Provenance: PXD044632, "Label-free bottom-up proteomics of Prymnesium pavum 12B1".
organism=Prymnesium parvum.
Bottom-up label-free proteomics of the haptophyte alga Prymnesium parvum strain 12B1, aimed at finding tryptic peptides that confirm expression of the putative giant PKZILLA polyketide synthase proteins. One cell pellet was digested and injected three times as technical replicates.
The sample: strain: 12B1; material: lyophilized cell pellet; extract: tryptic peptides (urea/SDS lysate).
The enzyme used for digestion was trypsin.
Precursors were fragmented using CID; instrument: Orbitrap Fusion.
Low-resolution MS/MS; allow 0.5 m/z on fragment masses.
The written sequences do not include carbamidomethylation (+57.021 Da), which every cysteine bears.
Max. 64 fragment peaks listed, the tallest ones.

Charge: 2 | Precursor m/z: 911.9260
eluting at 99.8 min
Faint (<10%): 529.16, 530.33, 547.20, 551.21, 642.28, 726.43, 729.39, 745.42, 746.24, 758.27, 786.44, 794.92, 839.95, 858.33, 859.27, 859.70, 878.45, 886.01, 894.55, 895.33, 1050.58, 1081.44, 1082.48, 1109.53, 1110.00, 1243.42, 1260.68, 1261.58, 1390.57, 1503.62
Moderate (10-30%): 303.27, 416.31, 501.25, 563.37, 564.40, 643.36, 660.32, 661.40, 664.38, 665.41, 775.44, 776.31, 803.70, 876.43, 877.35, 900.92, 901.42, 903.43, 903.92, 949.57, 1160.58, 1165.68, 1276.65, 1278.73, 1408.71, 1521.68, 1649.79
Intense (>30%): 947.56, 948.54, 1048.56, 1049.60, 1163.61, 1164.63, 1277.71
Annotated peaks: 303.27 y2 +QR; 416.31 y3 +I; 563.37 y4 +F; 664.38 y5 +T; 947.56 y7 +PW; 1048.56 y8 +T; 1163.61 y9 +D; 1276.65 y10 +I; 803.70 y14++; 547.20 b6; 660.32 b7 +I; 775.44 b8 +D; 876.43 b9 +T; 1260.68 b12 +PWT; 529.16 b6-H2O; 530.33 b6-NH3; 642.28 b7-H2O; 643.36 b7-NH3; 758.27 b8-NH3; 858.33 b9-H2O; 859.27 b9-NH3; 1243.42 b12-NH3; 1390.57 b13-NH3; 1503.62 b14-NH3; 665.41 y5 isotope
Candidates:
#1 GCSGGQIDTPWTFIQR, very high, 99%
Mods: only the fixed ones
Monoisotopic mass: 1821.8468 Da
Bond coverage: 9 of 15
Protein match: Peptidase C1A papain C-terminal domain-containing protein (AB1Y20_006250, A0AB34J3G5)
Protein's organism: Prymnesium parvum
Observed mass: 1821.837 Da